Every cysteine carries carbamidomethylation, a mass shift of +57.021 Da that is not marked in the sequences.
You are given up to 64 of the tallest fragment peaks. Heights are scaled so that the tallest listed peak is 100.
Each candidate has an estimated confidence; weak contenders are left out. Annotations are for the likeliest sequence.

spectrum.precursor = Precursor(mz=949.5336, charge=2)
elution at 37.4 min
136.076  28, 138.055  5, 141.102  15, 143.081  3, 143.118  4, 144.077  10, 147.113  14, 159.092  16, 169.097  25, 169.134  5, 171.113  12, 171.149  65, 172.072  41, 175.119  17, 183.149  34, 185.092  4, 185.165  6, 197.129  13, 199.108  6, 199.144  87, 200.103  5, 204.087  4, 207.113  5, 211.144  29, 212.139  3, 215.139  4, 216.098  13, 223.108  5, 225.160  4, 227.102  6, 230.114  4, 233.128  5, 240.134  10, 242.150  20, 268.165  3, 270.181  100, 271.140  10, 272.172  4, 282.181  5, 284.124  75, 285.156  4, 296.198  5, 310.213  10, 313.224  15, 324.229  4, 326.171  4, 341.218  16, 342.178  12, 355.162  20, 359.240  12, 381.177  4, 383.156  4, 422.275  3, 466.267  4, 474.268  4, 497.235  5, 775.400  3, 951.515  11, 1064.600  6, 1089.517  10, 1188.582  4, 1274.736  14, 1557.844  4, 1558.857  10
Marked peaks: 147.113 is y1 +K | 422.275 is y3 +FK | 951.515 is y8 | 1064.600 is y9 +L | 1274.736 is y11 +PI | 1557.844 is y14 +PAD | 199.144 is b2 +VV | 270.181 is b3 +A | 341.218 is b4 +A | 171.149 is a2 | 313.224 is a4 | 240.134 is int. AAP | 242.150 is int. VAA | 284.124 is int. PAD | 324.229 is int. PIL | 326.171 is int. DPI | 355.162 is int. APAD | 381.177 is int. PADP
Potential peptides:
1. VVAAPADPILGLTEEFKK (fairly high)
Cleavages seen: 8 of 17 | Observed mass: 1897.053 Da | Residues the ladder does not order: P5-D7, P8-I9, G11-E15, F16-K17

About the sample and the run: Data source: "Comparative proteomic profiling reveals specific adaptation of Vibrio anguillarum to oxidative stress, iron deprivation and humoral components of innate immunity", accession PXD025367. The sample was obtained from Vibrio anguillarum. The peptides come from proteins digested with trypsin. The fragmentation method was HCD, and the measurements were made on Q Exactive.